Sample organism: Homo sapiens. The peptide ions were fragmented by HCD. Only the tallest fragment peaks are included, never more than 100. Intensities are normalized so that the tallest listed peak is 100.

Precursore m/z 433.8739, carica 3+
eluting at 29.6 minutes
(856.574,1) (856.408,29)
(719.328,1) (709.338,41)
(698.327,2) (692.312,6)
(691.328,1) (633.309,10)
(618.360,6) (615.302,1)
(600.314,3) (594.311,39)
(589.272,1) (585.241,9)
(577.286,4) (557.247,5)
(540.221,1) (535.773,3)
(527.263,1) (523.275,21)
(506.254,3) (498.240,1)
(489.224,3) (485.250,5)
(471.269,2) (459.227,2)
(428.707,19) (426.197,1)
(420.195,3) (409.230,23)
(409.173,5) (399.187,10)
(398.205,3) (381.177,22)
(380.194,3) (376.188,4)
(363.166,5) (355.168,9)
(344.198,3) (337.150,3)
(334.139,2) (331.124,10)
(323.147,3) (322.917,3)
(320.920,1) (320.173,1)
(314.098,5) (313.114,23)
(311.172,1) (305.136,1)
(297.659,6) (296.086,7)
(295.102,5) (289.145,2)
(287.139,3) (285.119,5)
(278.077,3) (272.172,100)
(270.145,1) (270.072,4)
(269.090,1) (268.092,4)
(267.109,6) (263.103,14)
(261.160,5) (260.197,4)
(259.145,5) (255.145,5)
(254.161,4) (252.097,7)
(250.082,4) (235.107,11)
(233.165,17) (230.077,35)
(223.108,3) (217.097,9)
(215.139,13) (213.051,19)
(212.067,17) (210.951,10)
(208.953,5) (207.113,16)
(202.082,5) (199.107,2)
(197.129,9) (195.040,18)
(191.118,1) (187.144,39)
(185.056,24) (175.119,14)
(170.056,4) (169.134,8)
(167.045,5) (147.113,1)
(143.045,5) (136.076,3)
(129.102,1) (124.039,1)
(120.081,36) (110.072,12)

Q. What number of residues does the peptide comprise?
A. Residues: 11.

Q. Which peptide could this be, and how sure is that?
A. DNTLFDANHPR [firm, 99%]

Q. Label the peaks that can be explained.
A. 272.172 is y2, 709.338 is y6, 594.311 is y5, 187.144 is int TL-CO, 120.081 is Imm-F, 230.077 is b2, 856.408 is y7, 409.230 is y3, 313.114 is b3-H2O, 523.275 is y4, 213.051 is b2-NH3, 428.707 is y7²⁺, 233.165 is int LF-CO, 212.067 is b2-H2O, 263.103 is int FD, 175.119 is y1, 215.139 is int TL, 110.072 is Imm-H, 235.107 is int FD-CO, 331.124 is b3, 197.129 is int TL-H2O, 692.312 is y6-NH3, 297.659 is y5²⁺, 202.082 is a2, 485.250 is y8²⁺, 255.145 is y2-NH3, 261.160 is int LF, 314.098 is b3-NH3, 577.286 is y5-NH3, 254.161 is y2-H2O, 376.188 is int LFD, 420.195 is y7-NH3²⁺, 323.147 is int ANH, 535.773 is y9²⁺, 334.139 is int FDA, 289.145 is y5-NH3²⁺, 691.328 is y6-H2O, 426.197 is b4-H2O, 527.263 is y9-NH3²⁺